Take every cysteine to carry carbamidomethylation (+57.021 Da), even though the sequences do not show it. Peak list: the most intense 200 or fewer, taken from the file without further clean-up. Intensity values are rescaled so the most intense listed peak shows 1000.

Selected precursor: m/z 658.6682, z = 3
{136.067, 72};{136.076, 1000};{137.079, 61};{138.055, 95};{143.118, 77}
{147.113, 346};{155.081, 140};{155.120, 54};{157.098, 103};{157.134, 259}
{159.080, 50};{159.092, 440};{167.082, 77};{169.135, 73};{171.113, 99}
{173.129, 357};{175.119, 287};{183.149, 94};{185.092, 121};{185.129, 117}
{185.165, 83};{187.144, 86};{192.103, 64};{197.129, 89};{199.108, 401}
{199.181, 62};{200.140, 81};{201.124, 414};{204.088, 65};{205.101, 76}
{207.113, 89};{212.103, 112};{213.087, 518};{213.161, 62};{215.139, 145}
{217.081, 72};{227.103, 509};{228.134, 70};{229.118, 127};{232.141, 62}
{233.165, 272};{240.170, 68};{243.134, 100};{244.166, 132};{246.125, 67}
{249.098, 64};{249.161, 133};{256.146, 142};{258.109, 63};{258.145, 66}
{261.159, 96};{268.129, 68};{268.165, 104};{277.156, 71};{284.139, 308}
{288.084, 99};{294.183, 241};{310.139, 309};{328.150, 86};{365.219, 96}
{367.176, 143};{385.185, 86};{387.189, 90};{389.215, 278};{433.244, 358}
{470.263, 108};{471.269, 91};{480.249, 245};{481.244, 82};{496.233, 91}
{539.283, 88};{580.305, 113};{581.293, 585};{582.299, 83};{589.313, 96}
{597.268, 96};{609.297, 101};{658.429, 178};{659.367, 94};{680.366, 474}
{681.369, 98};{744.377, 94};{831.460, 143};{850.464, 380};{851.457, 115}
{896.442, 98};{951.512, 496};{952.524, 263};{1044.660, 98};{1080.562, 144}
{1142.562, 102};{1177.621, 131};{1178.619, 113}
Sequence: LSPDPWTPETGLVTDAFK
Assignment confidence: 0.99
Monoisotopic mass: 1972.9782 Da
Matched intensity: 37%
Cleavages seen: 11 of 17
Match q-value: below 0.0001
Observed mass: 1972.983 Da
Order not fixed by the main ion series: L1-S2, P3-T7, G11-L12
Ion assignments: 147.113 y1, 159.092 imm(W), 173.129 a2, 201.124 b2, 277.156 y2-NH3, 294.183 y2, 310.139 internal PDP, 328.150 internal TPE, 365.219 y3, 387.189 internal VTDA, 480.249 y4, 580.305 y11-H2O++, 581.293 y5, 582.299 y5 iso1, 589.313 y11++, 597.268 internal PDPWT, 680.366 y6, 681.369 y6 iso1, 850.464 y8, 951.512 y9, 952.524 y9 iso1, 1080.562 y10, 1177.621 y11, 1178.619 y11 iso1

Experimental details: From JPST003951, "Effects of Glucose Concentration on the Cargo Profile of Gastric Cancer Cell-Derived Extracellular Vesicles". The biological material was derived from Mus musculus. The study asks how glucose availability shapes the cargo of extracellular vesicles released by gastric cancer cells. GAN-KP mouse gastric cancer cells were cultured in normal glucose, high glucose or long-term high glucose (a model of chronic diabetes), and EVs from the conditioned media were profiled by proteomics and transcriptomics. EVs isolated from conditioned media of GAN-KP cells; proteins analysed by LC-MS/MS on a Q Exactive and searched against SwissProt Mus musculus. Sample details: strain: GAN-KP gastric cancer cells; material: extracellular vesicles from conditioned medium. The protease used was trypsin. The instrument used was Q Exactive.